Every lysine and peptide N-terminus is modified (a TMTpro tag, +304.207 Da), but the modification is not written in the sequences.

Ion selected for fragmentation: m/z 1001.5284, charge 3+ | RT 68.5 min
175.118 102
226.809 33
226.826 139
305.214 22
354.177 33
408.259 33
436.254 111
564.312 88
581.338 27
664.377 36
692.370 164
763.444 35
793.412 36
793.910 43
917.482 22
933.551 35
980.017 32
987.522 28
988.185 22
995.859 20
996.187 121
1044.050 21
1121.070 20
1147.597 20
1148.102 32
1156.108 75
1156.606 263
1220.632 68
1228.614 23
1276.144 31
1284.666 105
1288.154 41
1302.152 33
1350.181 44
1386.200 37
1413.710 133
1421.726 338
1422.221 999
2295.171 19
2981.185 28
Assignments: 175.118 y1 +R | 763.444 y7 | 933.551 y9 +GL | 1156.108 y20++ | 436.254 b1 +M | 564.312 b2 +Q | 692.370 b3 +Q | 917.482 b5 +PQ | 793.412 b10++ | 1147.597 y20-NH3++ | 408.259 a1 | 664.377 a3 | 995.859 precursor-NH3+++ | 354.177 int(QQP) | 305.214 tag ion | 793.910 b10++ 13C | 1148.102 y20-NH3++ 13C
Match: MQQPQQQQQRPQQMGLGTGFIIR
Chance of being right: 0.90
Modified residues: only the fixed ones
Mass error: -1.0 ppm
From protein: Probable periplasmic serine endoprotease DegP-like (algY, Q6MJH7)
Residues: 84-106
Taxon: Bdellovibrio bacteriovorus
Measured neutral mass: 3001.563 Da
Residues whose order the peaks leave open: P4-Q5, Q6-R10, P11-M14, G15-L16, G17-I22

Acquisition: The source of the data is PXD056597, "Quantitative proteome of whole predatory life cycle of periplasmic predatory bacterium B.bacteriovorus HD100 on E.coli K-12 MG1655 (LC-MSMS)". The material is from Bdellovibrio bacteriovorus HD100. Recorded for this sample: strain: HD100 and K-12 MG1655; material: cell pellet; genotype: wild type; medium: Ca/HEPES buffer. Proteins were digested with trypsin. Tandem mass spectra were obtained on Orbitrap Fusion Lumos.